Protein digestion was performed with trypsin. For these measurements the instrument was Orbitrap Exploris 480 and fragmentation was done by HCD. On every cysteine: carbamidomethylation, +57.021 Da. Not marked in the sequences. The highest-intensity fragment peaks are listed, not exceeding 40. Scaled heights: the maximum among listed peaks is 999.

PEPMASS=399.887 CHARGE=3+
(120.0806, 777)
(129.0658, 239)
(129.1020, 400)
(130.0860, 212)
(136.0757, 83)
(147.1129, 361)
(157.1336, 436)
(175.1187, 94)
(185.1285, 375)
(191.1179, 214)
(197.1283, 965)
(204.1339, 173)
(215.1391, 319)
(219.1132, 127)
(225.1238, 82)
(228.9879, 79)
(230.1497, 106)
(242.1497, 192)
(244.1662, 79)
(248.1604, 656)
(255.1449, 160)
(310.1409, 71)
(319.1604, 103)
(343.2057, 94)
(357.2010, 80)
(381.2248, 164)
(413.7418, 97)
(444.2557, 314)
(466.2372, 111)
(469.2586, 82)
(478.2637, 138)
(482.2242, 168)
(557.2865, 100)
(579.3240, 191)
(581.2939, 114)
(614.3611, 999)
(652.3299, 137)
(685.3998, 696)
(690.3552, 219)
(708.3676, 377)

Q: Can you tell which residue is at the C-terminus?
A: K (lysine).

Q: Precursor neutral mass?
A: 1196.639 Da, the result of (m/z minus 1.00728) times 3.

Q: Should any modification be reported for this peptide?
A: None.

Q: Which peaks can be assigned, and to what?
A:
- 147.1129: y1 +K
- 248.1604: y2 +T
- 357.2010: y6++
- 413.7418: y7++ +I
- 478.2637: y8++ +E
- 129.1020: y1-H2O
- 130.0860: y1-NH3
- 230.1497: y2-H2O
- 469.2586: y8-H2O++
- 225.1238: b2-H2O
- 215.1391: a2
- 310.1409: PPD internal
- 466.2372: RPPD internal

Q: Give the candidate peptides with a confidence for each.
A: EIEIRPPDTK (high)